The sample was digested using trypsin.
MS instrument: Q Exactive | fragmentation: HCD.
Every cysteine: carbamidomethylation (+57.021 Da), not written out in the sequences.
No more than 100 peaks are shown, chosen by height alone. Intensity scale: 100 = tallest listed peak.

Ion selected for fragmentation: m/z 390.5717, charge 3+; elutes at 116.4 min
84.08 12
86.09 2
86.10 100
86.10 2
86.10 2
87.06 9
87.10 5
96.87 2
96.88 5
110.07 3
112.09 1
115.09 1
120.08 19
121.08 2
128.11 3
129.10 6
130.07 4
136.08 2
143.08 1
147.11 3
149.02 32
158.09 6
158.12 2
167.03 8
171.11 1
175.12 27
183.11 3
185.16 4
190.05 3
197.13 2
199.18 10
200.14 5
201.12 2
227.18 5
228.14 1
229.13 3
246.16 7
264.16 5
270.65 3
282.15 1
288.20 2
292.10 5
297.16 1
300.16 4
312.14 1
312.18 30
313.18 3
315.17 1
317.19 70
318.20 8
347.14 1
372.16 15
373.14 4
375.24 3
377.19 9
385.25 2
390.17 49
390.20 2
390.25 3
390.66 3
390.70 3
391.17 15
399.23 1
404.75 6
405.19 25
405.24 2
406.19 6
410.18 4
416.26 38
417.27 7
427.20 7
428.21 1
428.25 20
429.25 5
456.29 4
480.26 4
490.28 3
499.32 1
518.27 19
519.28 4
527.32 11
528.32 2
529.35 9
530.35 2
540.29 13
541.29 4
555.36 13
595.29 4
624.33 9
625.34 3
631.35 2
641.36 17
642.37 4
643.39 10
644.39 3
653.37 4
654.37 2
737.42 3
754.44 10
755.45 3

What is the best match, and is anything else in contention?
1. KADLVNLVAAR: 0.99

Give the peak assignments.
immonium L/I 86.10
y3 317.19
y4 416.26
b6-H2O^2 312.18
y1 175.12
b4 428.25
b6 641.36
immonium K-NH3 84.08
b5 527.32
y6 643.39
b7 754.44
y5 529.35
b6-NH3 624.33
immonium N 87.06
y3 iso1 318.20
y4 iso1 417.27
y2 246.16
y1-NH3 158.09
b5^2 264.16
b2 200.14
b4 iso1 429.25
b6 iso1 642.37
y3-NH3 300.16
b2-NH3 183.11
b6-NH3 iso1 625.34
b7-NH3 737.42
y6 iso1 644.39
b7 iso1 755.45
y2-NH3 229.13
y5 iso1 530.35
b5 iso1 528.32
internal VA 171.11
internal AA-CO 115.09
immonium R-NH3 112.09
y4-NH3 399.23
internal AA 143.08
a5 499.32
b3-H2O 297.16
internal NL 228.14
b3 315.17

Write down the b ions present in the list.
b2, b3, b4, b5, b6 and b7.

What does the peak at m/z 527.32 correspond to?
The ion at m/z 527.32 is b5, corresponding to the first 5 residues (KADLV), charge 1+.